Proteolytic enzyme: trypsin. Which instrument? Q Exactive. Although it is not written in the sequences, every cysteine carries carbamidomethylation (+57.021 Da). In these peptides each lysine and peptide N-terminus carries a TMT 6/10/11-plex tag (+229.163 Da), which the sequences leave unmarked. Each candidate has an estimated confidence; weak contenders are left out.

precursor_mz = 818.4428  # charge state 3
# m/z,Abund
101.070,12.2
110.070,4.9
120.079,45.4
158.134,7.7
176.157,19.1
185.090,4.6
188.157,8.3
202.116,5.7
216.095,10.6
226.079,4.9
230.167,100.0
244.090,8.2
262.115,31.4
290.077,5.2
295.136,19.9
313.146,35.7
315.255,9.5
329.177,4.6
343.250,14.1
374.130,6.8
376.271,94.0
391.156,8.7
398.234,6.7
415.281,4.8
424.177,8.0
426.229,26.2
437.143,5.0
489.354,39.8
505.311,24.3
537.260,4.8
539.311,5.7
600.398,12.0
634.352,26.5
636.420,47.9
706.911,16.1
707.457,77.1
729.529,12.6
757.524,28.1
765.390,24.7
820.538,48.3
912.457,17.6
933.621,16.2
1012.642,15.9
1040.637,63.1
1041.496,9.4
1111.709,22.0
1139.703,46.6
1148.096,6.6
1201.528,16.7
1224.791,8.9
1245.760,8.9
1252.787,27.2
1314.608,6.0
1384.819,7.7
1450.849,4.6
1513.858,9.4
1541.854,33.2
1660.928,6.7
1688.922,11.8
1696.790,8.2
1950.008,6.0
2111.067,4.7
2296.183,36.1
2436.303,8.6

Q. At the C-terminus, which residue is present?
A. It is lysine (K).

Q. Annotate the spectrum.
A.
- y1 +K, 376.271
- y2 +E, 505.311
- y3 +E, 634.352
- y4 +M, 765.390
- y5 +F, 912.457
- y6 +E, 1041.496
- y7 +C, 1201.528
- y8 +I, 1314.608
- y12, 1696.790
- y14 +GK, 2111.067
- b1 +I, 343.250
- b3 +GK, 757.524
- b6 +PGE, 1040.637
- b7 +V, 1139.703
- b8 +I, 1252.787
- b9^2+ +C, 706.911
- b10 +E, 1541.854
- b11 +F, 1688.922
- a1, 315.255
- a3, 729.529
- a6, 1012.642
- a7, 1111.709
- a8, 1224.791
- a10, 1513.858
- a11, 1660.928
- internal CE, 290.077
- internal GK, 415.281
- internal CEF, 437.143
- Imm-F, 120.079
- cleaved tag, 230.167

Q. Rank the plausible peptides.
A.
1. IGKPGEVICEFMEEK | 99%

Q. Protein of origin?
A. UspA domain-containing protein (NEMVEDRAFT_v1g246422, A7SNQ4), residues 99 to 113.

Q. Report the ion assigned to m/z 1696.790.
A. The signal at m/z 1696.790 corresponds to y12, namely the last 12 residues (PGEVICEFMEEK), charge 1+.

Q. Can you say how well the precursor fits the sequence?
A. Theoretical m/z = 818.4511, thus error = -10.1 ppm.